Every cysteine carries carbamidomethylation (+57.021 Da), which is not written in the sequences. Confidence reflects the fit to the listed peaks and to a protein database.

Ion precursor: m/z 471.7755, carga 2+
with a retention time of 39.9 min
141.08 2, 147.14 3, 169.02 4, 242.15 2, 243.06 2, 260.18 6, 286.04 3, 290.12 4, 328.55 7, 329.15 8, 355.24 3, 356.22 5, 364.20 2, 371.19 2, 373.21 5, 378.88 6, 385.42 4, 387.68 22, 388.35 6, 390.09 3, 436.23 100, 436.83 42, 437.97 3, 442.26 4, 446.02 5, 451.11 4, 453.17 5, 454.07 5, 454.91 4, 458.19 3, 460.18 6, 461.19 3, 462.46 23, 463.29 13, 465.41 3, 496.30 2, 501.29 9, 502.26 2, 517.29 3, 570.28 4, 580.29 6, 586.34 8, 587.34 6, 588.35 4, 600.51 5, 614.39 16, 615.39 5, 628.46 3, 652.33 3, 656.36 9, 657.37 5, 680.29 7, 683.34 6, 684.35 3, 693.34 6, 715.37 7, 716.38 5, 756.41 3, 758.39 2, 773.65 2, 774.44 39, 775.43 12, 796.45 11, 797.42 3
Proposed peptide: APCIQIIK
P(correct): 99%
Mods: only the fixed ones; Molecular formula: C42H75N11O11S; Intensity explained: 53%; Precursor neutral mass: 941.536 Da; Stretches of unproven order: none
Matched peaks: 141.08 -> a2, 147.14 -> y1, 169.02 -> b2, 242.15 -> y2-H2O, 260.18 -> y2, 329.15 -> b3, 355.24 -> y3-H2O, 356.22 -> y3-NH3, 373.21 -> y3, 387.68 -> y6^2+, 436.23 -> y7^2+, 442.26 -> b4, 501.29 -> y4, 502.26 -> y4 iso1, 570.28 -> b5, 614.39 -> y5, 615.39 -> y5 iso1, 683.34 -> b6, 684.35 -> b6 iso1, 774.44 -> y6, 775.43 -> y6 iso1, 796.45 -> b7, 797.42 -> b7 iso1

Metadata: Protein digestion was performed with trypsin. Fragmentation was carried out by CID. Fragment masses are of low resolution, good to about 0.5 m/z.